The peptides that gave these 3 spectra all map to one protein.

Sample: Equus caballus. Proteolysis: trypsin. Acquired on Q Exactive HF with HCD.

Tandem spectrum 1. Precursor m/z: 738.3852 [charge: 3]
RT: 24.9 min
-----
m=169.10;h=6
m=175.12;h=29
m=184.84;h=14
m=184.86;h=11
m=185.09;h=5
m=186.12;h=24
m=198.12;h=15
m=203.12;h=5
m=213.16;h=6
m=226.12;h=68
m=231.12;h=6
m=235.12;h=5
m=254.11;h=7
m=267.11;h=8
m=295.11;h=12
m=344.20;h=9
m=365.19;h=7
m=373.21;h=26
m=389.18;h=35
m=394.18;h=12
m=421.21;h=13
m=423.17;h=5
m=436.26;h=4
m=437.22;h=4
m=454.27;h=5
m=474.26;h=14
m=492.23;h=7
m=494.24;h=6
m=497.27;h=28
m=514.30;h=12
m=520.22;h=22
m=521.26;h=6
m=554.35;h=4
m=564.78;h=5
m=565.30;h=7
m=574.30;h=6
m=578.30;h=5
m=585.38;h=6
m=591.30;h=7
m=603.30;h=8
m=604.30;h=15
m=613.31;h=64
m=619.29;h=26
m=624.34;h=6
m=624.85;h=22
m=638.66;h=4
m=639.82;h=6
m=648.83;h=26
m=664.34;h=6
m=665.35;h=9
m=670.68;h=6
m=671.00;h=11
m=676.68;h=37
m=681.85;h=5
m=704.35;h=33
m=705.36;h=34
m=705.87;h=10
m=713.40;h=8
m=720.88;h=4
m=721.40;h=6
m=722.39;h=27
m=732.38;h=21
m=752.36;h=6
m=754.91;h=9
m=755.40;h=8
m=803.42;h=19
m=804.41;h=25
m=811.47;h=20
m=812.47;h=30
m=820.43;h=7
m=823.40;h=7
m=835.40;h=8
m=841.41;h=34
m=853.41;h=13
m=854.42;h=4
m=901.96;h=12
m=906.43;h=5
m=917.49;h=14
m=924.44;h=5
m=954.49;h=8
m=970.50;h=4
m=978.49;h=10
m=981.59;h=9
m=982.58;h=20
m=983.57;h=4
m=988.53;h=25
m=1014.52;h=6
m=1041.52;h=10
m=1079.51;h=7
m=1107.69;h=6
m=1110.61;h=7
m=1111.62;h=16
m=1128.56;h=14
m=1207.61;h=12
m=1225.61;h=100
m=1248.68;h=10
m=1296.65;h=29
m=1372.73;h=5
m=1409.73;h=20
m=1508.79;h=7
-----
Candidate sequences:
- GKPQYMVLAPSSLHTETPEK (99%)
What each peak is:
- 1225.61: y(11)
- 226.12: int. PQ
- 613.31: y(11)++
- 676.68: y(18)+++
- 389.18: int. PQY
- 841.41: y(7)
- 704.35: y(6)
- 1296.65: y(12)
- 373.21: y(3)
- 619.29: int. PQYMV
- 648.83: y(12)++
- 988.53: b(9)
- 804.41: b(7)
- 186.12: b(2)
- 520.22: int. PQYM
- 732.38: precursor-H2O+++
- 1409.73: y(13)
- 604.30: y(11)-H2O++
- 198.12: int. PQ-CO
- 917.49: b(8)
- 474.26: y(4)
- 1128.56: y(10)
- 421.21: y(7)++
- 1207.61: y(11)-H2O
- 295.11: int. YM
- 901.96: y(16)++
- 1041.52: y(9)
- 344.20: int. MVL
- 754.91: y(14)++
- 755.40: b(14)++
- 954.49: y(8)
- 603.30: y(5)
- 823.40: y(7)-H2O
- 820.43: y(15)++
- 1508.79: y(14)
- 1014.52: y(18)++
- 169.10: b(2)-NH3
- 231.12: int. MV
- 213.16: int. VL
- 639.82: y(12)-H2O++
- 574.30: b(5)
- 185.09: int. PS
- 578.30: b(11)-NH3++
- 1372.73: b(13)
- 203.12: int. MV-CO
- 564.78: y(10)++
- 423.17: int. QYM

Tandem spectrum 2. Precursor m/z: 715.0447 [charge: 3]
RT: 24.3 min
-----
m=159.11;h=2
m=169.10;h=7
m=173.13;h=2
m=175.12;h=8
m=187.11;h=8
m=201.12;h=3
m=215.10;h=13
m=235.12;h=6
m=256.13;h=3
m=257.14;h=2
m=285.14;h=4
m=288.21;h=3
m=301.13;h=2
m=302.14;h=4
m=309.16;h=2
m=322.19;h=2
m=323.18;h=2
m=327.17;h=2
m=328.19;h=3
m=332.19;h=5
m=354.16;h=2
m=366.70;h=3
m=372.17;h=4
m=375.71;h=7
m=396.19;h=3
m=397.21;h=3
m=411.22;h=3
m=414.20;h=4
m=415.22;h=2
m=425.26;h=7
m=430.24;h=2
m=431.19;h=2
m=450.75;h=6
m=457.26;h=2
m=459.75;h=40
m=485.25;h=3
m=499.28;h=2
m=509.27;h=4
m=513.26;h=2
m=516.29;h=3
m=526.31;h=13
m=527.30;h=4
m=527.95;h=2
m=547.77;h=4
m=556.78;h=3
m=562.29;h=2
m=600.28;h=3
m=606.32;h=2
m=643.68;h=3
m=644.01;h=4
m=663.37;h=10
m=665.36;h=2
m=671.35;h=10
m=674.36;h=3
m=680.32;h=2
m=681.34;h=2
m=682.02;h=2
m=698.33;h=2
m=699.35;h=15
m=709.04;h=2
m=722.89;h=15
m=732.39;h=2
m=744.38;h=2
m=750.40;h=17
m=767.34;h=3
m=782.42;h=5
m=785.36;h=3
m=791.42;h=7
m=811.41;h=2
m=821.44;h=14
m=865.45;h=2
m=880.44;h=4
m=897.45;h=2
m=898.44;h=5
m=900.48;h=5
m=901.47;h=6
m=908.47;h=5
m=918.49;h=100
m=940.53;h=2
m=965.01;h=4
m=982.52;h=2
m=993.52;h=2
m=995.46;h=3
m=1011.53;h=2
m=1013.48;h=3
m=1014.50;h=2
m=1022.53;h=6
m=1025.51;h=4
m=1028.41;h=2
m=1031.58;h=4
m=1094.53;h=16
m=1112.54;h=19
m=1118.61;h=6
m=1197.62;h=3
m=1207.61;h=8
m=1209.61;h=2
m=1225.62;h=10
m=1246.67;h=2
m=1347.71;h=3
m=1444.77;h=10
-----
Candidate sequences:
- VDLSFHPTQSLPASHTHLR (99%)
What each peak is:
- 918.49: y(8)
- 459.75: y(8)++
- 1112.54: b(10)
- 750.40: y(6)
- 1094.53: b(10)-H2O
- 699.35: b(6)
- 722.89: y(13)++
- 821.44: y(7)
- 526.31: y(4)
- 215.10: b(2)
- 1444.77: y(13)
- 663.37: y(5)
- 1225.62: b(11)
- 671.35: a(6)
- 187.11: a(2)
- 1207.61: b(11)-H2O
- 175.12: y(1)
- 791.42: y(14)++
- 425.26: y(3)
- 375.71: y(6)++
- 169.10: int. PA
- 1022.53: y(18)++
- 235.12: int. HP
- 1118.61: y(10)
- 901.47: y(8)-NH3
- 450.75: y(8)-H2O++
- 900.48: y(8)-H2O
- 332.19: y(5)++
- 782.42: y(14)-H2O++
- 908.47: y(16)++
- 1025.51: b(9)
- 965.01: y(17)++
- 644.01: y(17)+++ isotope
- 372.17: int. SFH
- 547.77: b(10)-H2O++
- 1031.58: y(9)
- 414.20: int. PTQS
- 285.14: int. FH
- 328.19: b(3)
- 288.21: y(2)
- 366.70: y(6)-H2O++
- 201.12: int. LS
- 397.21: b(4)-H2O
- 485.25: int. LSFH
- 256.13: int. PAS
- 1347.71: y(12)
- 643.68: y(17)+++
- 674.36: y(12)++
- 556.78: b(10)++
- 516.29: y(9)++
- 411.22: y(7)++
- 415.22: b(4)
- 309.16: int. PTQ-H2O
- 327.17: int. PTQ
- 323.18: y(5)-H2O++
- 665.36: y(12)-H2O++
- 173.13: int. LS-CO
- 682.02: y(18)+++
- 354.16: int. SFH-H2O
- 257.14: int. FH-CO
- 1246.67: y(11)
- 562.29: b(5)
- 709.04: precursor-H2O+++
- 732.39: y(6)-H2O
- 681.34: b(6)-H2O
- 513.26: b(9)++
- 897.45: b(8)

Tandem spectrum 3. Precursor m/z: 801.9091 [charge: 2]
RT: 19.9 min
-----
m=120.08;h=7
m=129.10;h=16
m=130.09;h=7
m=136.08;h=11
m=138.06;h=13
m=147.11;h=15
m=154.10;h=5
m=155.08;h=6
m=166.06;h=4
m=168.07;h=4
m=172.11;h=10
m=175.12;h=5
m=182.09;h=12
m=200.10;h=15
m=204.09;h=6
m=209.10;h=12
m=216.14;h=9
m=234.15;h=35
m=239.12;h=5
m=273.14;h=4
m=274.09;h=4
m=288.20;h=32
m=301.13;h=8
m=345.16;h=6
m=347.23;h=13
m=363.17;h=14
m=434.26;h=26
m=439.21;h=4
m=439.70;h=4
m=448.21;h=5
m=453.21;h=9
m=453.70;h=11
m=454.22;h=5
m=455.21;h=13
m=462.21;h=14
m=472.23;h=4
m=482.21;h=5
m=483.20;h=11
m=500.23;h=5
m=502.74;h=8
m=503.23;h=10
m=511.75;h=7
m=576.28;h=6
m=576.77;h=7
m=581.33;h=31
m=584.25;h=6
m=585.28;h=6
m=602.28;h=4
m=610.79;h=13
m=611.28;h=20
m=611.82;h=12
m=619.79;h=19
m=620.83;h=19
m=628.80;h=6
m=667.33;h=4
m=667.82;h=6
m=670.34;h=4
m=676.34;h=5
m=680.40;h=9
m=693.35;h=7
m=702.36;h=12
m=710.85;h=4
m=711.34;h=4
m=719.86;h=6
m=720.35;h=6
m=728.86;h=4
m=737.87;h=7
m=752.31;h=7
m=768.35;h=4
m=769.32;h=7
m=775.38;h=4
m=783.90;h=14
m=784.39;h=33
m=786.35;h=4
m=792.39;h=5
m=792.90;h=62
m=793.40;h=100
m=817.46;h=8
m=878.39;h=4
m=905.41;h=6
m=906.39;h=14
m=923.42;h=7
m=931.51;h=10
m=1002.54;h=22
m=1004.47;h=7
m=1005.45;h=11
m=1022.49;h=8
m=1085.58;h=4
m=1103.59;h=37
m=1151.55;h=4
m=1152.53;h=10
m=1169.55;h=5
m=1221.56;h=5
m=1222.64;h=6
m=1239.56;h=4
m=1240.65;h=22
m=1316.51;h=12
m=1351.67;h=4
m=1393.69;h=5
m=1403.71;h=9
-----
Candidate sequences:
- QAYHTANHVFSLSK (99%)
What each peak is:
- 793.40: precursor-NH3++
- 792.90: precursor-H2O++
- 1103.59: y(10)
- 234.15: y(2)
- 581.33: y(5)
- 434.26: y(4)
- 1240.65: y(11)
- 1002.54: y(9)
- 620.83: y(11)++
- 619.79: b(11)-H2O++
- 129.10: y(1)-H2O
- 200.10: b(2)
- 147.11: y(1)
- 363.17: b(3)
- 906.39: b(8)-NH3
- 462.21: b(8)++
- 347.23: y(3)
- 702.36: y(12)++
- 611.82: y(11)-H2O++
- 182.09: b(2)-H2O
- 483.20: b(4)-NH3
- 136.08: imm Y
- 1005.45: b(9)-NH3
- 453.70: b(8)-NH3++
- 503.23: b(9)-NH3++
- 931.51: y(8)
- 172.11: a(2)
- 1152.53: b(10)-NH3
- 453.21: b(8)-H2O++
- 1403.71: y(12)
- 216.14: y(2)-H2O
- 680.40: y(6)
- 1022.49: b(9)
- 301.13: int. YH
- 817.46: y(7)
- 502.74: b(9)-H2O++
- 576.77: b(10)-NH3++
- 120.08: imm F
- 130.09: y(1)-NH3
- 1004.47: b(9)-H2O
- 923.42: b(8)
- 511.75: b(9)++
- 693.35: y(12)-H2O++
- 345.16: b(3)-H2O
- 628.80: b(11)++
- 584.25: b(5)-NH3
- 585.28: b(10)++
- 720.35: b(13)-H2O++ isotope
- 905.41: b(8)-H2O
- 576.28: b(10)-H2O++
- 1222.64: y(11)-H2O
- 719.86: b(13)-H2O++
- 500.23: b(4)
- 676.34: b(12)-H2O++
- 1169.55: b(10)
- 482.21: b(4)-H2O
- 239.12: int. HT
- 728.86: b(13)++
- 786.35: b(7)
- 1239.56: b(11)-NH3
- 768.35: b(7)-H2O
- 1351.67: b(12)-H2O
- 472.23: a(4)
- 1151.55: b(10)-H2O
- 273.14: int. YH-CO
- 1085.58: y(10)-H2O

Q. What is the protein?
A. Alpha-2-macroglobulin (A2M, F6QAD8).

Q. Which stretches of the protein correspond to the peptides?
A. GKPQYMVLAPSSLHTETPEK (27-46), QAYHTANHVFSLSK (445-458), VDLSFHPTQSLPASHTHLR (570-588).

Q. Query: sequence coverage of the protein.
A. 53/1467 residues (4%).